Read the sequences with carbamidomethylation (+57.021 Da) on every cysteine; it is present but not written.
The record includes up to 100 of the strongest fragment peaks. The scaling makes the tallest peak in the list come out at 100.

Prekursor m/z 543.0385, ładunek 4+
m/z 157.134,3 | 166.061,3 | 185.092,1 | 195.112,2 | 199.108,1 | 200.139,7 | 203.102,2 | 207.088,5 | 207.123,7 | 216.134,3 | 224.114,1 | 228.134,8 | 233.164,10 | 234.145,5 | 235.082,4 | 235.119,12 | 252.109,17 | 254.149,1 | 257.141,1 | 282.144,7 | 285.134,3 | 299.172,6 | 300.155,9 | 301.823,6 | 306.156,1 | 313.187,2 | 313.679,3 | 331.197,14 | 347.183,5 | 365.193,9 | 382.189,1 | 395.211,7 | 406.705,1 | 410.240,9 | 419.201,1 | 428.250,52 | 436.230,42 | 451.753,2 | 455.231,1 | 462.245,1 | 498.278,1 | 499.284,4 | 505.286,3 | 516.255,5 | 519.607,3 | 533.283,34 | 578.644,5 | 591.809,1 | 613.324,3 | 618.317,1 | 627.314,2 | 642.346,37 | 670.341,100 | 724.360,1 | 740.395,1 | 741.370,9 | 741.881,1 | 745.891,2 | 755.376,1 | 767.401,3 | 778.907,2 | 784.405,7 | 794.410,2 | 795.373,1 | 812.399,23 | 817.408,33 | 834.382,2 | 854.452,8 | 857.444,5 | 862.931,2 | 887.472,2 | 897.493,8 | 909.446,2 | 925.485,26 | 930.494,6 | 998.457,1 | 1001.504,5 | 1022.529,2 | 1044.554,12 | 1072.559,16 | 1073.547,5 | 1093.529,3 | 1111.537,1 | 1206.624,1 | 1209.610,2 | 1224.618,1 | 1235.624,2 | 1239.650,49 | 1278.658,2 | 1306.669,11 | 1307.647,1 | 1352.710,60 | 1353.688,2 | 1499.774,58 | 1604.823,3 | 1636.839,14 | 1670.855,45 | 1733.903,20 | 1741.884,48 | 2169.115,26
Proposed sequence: HNLAPHFIGGNRLENAPPSK
Match confidence: 0.99
Elemental formula: C96H149N31O27
Precursor mass error: +0.4 ppm
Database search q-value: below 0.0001
Protein: Biotin carboxylase (SMACR_09567, A0A8S8ZG96)
Measured neutral mass: 2168.125 Da
Residues whose order the peaks leave open: H1-N2, G10-E14, S19-K20
Peak assignments: {"234.145": "y2", "331.197": "y3", "428.250": "y4", "499.284": "y5", "613.324": "y6", "591.809": "y11^2", "1239.650": "y12", "1636.839": "y15", "1733.903": "y16", "578.644": "y16^3", "252.109": "b2", "365.193": "b3", "436.230": "b4", "533.283": "b5", "670.341": "b6", "817.408": "b7", "930.494": "b8", "778.907": "b14^2", "519.607": "b14^3", "1670.855": "b15", "1741.884": "b16", "216.134": "y2-18", "313.187": "y3-18", "410.240": "y4-18", "724.360": "y7-18", "741.881": "y14-17^2", "235.082": "b2-17", "347.183": "b3-18", "419.201": "b4-17", "516.255": "b5-17", "862.931": "b16-17^2", "224.114": "a2", "505.286": "a5", "642.346": "a6", "2169.115": "precursor", "185.092": "internal PS", "195.112": "internal PP", "200.139": "internal NL-28", "207.123": "internal PH-28", "228.134": "internal NL", "235.119": "internal PH", "257.141": "internal HF-28", "282.144": "internal PPS", "285.134": "internal HF", "299.172": "internal NLA", "306.156": "internal APH", "382.189": "internal PHF"}

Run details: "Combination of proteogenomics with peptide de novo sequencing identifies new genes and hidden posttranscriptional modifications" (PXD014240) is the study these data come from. Sample: Sordaria macrospora. Recorded for this sample: strain: R19027 (wild type); genotype: wild type; genome: PRJNA391581; material: mycelium; time: 7 days; medium: BMM liquid medium; method: trypsin digestion, pH 8. Digest: trypsin.